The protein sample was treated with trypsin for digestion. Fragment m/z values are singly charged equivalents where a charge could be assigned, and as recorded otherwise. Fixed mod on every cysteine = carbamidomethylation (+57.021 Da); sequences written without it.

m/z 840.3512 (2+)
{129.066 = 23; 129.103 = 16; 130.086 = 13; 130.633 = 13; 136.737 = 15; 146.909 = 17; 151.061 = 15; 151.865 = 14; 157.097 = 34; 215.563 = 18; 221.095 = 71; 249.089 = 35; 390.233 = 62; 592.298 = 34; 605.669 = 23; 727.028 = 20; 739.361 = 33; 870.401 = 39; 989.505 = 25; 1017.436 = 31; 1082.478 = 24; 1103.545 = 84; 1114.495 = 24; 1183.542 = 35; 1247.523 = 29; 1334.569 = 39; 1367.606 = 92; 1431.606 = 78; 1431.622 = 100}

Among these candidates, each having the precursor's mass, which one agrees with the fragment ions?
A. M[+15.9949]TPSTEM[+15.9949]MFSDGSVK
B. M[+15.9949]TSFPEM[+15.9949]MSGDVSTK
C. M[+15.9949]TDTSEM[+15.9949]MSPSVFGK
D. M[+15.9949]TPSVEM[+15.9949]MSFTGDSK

Answer: A

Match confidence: probable, 95%
Peak annotations: 390.233: y_4, 592.298: y_6 +SD, 739.361: y_7 +F, 870.401: y_8 +M, 1017.436: y_9 +M[+15.9949], 1247.523: y_11 +TE, 1334.569: y_12 +S, 1431.606: y_13 +P, 249.089: b_2 +M[+15.9949]T, 129.103: y_1-H2O, 130.086: y_1-NH3, 1082.478: y_10-CH4SO, 1367.606: y_13-CH4SO, 221.095: a_2